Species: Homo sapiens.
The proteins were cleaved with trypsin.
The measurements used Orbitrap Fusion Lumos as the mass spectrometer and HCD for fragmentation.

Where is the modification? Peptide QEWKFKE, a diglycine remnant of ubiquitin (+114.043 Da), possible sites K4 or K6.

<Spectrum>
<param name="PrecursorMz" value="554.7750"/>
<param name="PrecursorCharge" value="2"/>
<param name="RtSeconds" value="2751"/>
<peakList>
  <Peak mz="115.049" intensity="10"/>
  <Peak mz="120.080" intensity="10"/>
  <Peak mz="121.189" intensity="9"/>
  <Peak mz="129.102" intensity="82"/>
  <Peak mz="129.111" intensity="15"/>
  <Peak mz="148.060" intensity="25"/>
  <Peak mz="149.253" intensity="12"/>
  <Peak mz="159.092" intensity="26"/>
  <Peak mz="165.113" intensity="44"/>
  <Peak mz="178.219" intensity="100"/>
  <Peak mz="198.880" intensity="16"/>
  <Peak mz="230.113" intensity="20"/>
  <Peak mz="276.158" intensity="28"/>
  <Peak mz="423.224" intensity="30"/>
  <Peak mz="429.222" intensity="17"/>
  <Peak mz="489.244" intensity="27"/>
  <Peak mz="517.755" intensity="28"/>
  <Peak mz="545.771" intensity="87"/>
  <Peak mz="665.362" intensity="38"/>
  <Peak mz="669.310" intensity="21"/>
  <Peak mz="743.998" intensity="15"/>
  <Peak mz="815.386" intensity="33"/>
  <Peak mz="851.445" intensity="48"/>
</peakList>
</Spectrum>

The peptide is QEWK(gg)FKE, with the modification on K4. On the basis of y2 at 276.158 and y3 at 423.224, the site that fits is K4, not K6.

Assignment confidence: very strong
Ion assignments:
y1 +E 148.060
y2 +K 276.158
y3 +F 423.224
y4 +K(gg) 665.362
y5 +W 851.445
b4-NH3 669.310
b5-H2O 815.386
a2 230.113
precursor-H2O^2+ 545.771
internal WK(gg) 429.222
Imm-F 120.080
Imm-W 159.092